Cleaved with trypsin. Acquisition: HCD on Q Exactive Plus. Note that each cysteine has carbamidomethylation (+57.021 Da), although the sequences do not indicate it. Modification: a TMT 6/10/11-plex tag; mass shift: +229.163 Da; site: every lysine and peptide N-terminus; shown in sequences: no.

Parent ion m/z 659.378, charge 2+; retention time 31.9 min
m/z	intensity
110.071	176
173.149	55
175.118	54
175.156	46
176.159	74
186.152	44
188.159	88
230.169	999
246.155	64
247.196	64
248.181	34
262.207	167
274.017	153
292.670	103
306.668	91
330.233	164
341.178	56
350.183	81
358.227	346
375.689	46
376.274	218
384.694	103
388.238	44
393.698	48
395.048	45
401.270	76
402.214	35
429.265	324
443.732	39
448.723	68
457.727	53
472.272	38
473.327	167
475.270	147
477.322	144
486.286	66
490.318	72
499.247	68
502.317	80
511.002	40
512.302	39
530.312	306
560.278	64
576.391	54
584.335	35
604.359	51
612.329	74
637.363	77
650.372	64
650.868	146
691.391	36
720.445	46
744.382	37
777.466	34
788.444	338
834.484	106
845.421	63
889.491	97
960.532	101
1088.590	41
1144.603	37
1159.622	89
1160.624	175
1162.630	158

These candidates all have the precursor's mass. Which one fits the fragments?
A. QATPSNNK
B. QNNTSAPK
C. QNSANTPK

Answer: A (QATPSNNK). b and y ions matched to peaks: 10 for A, 6 for B and 7 for C.

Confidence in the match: firm, 99%
Fragment annotation: 376.274 -> y1, 490.318 -> y2, 604.359 -> y3, 691.391 -> y4, 788.444 -> y5, 889.491 -> y6, 960.532 -> y7, 358.227 -> b1, 429.265 -> b2, 530.312 -> b3, 512.302 -> b3-H2O, 330.233 -> a1, 401.270 -> a2, 502.317 -> a3, 650.372 -> parent-H2O 2+, 650.868 -> parent-NH3 2+, 230.169 -> tag ion